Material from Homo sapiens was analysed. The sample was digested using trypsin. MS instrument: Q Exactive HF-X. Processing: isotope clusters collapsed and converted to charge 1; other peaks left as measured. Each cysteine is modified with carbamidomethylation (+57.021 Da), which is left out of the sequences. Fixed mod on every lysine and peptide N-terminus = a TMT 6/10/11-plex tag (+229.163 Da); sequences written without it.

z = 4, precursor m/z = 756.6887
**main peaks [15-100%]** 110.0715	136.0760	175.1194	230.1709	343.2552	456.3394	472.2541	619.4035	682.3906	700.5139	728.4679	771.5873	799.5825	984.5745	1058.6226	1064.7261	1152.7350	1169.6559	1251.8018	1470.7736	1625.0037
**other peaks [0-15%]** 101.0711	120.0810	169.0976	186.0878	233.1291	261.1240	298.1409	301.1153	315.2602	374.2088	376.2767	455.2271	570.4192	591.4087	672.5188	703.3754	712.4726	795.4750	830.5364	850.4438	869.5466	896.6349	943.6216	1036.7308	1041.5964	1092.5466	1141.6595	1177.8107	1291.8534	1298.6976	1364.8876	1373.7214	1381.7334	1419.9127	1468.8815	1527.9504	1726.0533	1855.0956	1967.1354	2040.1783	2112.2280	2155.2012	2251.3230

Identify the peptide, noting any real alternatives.
IIYHLDGQETPYLVKLPLPAER
Confidence: firm

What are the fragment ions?
110.0715: imm(H), 619.4035: b3, 1625.0037: y12, 230.1709: cleaved tag, 456.3394: b2, 984.5745: b6, 175.1194: y1, 682.3906: y6, 343.2552: b1, 1152.7350: y8, 1169.6559: b8, 136.0760: imm(Y), 472.2541: y4, 1251.8018: y9, 1041.5964: b7, 1364.8876: y10, 1726.0533: y13, 795.4750: y7, 1298.6976: b9, 1527.9504: y11, 455.2271: y4-17, 830.5364: internal PYLVK, 261.1240: internal PY, 233.1291: internal PY-28, 869.5466: b5, 591.4087: a3, 315.2602: a1, 2040.1783: y16, 1381.7334: b10-18, 1855.0956: y14, 1141.6595: a8, 2155.2012: y17, 374.2088: internal PYL, 101.0711: imm(Q), 186.0878: internal GQ, 943.6216: internal PYLVKL, 570.4192: internal LVK, 169.0976: internal PA, 301.1153: internal DGQ, 298.1409: internal PAE

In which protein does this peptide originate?
Segment polarity protein dishevelled homolog DVL-3 (DVL3, Q92997), residues 6 to 27.